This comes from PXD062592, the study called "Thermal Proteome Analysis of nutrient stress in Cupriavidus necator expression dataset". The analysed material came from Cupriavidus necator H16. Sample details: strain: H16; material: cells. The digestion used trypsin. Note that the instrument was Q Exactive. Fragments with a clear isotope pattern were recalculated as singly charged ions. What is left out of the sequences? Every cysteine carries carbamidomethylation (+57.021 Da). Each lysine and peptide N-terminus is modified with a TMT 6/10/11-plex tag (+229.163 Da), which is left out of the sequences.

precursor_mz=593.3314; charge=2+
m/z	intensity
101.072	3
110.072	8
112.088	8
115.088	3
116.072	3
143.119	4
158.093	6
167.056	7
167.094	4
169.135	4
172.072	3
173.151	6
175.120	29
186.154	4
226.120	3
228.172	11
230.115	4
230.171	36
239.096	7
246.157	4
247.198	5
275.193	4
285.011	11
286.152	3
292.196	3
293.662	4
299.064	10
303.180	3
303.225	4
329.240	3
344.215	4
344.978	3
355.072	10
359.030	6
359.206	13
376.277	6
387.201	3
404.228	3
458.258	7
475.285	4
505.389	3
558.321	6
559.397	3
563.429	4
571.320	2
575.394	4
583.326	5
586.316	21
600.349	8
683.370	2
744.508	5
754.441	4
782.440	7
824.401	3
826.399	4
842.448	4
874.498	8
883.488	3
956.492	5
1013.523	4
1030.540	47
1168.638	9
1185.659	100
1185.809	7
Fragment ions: imm Q = 101.072; imm R-17 = 112.088; y1-17 = 158.093; y1 = 175.120; whole tag = 230.171; y2-17 = 286.152; y2 = 303.180; b1 = 344.215; y3-17 = 387.201; y3 = 404.228; b2 = 458.258; a3 = 558.321; y5-17 = 583.326; b3 = 586.316; y5 = 600.349; b4 = 683.370; a5 = 754.441; b5 = 782.440; y7 = 842.448; b6 = 883.488; precursor = 1185.659
Suggested sequence: NNQPVTQR
Posterior probability: 99%
Lower-ranked matches: none close
Chemical formula: C46[13C]4H85N16[15N]O16; Monoisotopic mass: 1184.6465 Da; Precursor mass error: +1.5 ppm; Explained intensity: 50%; Bond coverage: 7 of 7; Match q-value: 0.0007; Observed mass: 1184.648 Da; Order not fixed by the main ion series: none